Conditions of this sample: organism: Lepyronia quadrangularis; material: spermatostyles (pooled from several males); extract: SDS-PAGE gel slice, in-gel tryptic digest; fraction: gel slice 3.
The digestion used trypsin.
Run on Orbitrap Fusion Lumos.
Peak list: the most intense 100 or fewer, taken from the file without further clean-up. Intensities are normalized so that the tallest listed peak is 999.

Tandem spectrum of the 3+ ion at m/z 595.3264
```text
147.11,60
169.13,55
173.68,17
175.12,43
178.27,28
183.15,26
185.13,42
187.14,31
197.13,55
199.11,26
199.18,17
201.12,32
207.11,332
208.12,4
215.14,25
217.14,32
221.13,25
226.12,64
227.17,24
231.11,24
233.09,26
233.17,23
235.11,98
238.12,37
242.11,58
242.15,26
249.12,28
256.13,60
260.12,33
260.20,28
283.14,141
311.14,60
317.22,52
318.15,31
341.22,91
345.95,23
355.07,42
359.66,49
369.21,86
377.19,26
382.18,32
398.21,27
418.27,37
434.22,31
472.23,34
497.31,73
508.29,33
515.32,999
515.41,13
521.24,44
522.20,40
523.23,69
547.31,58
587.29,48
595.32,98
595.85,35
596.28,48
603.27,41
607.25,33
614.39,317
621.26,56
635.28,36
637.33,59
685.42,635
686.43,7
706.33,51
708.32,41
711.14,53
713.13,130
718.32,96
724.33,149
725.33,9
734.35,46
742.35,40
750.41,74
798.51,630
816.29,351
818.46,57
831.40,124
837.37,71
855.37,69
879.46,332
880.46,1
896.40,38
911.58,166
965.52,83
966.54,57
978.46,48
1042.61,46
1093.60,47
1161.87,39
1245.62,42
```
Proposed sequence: AYFTSATMIIAVPTGIK - secure
Formula: C83H134N18O23S | Intensity explained: 58% | Bonds covered: 12 of 16 | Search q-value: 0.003 | Observed mass: 1782.957 Da | Residues the ladder does not order: A1-Y2, T4-T7
Interpreted peaks: {"147.11": "y1", "169.13": "int VP-CO", "185.13": "int IA", "197.13": "int VP", "199.18": "int II-CO", "201.12": "y4-NH3²⁺", "207.11": "a2", "208.12": "a2+i", "221.13": "int FT-CO", "227.17": "int II", "231.11": "int FT-H2O", "233.09": "int TM", "235.11": "b2", "238.12": "int PTG-H2O", "242.11": "int TSA-H2O", "249.12": "int FT", "256.13": "int PTG", "260.12": "int TSA", "260.20": "y2", "283.14": "int YF-CO", "311.14": "int YF", "317.22": "y3", "369.21": "int AVPT", "382.18": "b3", "418.27": "y4", "497.31": "y5-H2O", "515.32": "y5", "614.39": "y6", "685.42": "y7", "686.43": "y7+i", "724.33": "b7-H2O", "725.33": "b7-H2O+i", "742.35": "b7", "798.51": "y8", "855.37": "b8-H2O", "911.58": "y9"}